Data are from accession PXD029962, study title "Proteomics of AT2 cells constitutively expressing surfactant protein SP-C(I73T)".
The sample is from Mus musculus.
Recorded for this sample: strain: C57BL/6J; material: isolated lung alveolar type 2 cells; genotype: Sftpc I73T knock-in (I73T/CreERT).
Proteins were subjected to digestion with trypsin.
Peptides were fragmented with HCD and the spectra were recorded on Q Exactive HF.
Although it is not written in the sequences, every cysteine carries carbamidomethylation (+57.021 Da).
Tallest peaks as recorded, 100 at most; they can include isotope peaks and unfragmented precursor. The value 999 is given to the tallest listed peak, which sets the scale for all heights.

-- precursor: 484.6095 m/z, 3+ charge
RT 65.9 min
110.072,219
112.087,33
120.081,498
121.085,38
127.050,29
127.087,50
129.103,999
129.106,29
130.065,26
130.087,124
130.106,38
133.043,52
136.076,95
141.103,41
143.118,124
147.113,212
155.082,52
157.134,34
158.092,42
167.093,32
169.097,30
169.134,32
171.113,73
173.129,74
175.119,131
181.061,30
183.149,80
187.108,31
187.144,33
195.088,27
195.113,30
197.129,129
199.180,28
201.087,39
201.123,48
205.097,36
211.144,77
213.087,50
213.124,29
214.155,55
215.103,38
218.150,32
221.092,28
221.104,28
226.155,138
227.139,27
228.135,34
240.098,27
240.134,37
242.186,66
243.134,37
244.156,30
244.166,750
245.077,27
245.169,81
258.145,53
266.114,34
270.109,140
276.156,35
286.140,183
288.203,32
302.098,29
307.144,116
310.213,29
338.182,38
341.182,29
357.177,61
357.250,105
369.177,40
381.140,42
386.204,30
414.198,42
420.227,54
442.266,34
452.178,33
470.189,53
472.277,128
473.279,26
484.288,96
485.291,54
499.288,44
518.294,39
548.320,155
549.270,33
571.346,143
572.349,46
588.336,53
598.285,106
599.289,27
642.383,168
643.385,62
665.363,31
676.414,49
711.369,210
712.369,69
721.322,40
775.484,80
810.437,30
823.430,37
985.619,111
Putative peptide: IKAEGPDVAVDLPK
Conf.: 0.99
Lower-ranked matches: none
PTMs: none
Formula: C65H110N16O21
Calculated monoisotopic mass: 1450.8031 Da
Precursor error: +2.4 ppm
Share of listed intensity explained: 48%
Bond coverage: 10 of 13
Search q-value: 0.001
Protein match: AHNAK nucleoprotein (Ahnak, E9Q616)
Neutral mass: 1450.807 Da
Order not fixed by the main ion series: I1-K2, A3-E4, P6-D7
Peaks accounted for: 129.103 y(1)-H2O, 244.166 y(2), 147.113 y(1), 711.369 b(7), 286.140 DVA internal, 642.383 y(6), 571.346 y(5), 270.109 GPD internal, 226.155 y(2)-H2O, 472.277 y(4), 130.087 y(1)-NH3, 357.250 y(3), 245.169 y(2) isotope, 712.369 b(7) isotope, 242.186 b(2), 643.385 y(6) isotope, 420.227 y(8)-NH3++, 572.349 y(5) isotope, 499.288 b(5), 369.177 GPDV internal, 442.266 b(4), 386.204 KAEG internal, 810.437 b(8), 213.124 b(4)-NH3++, 227.139 y(2)-NH3, 473.279 y(4) isotope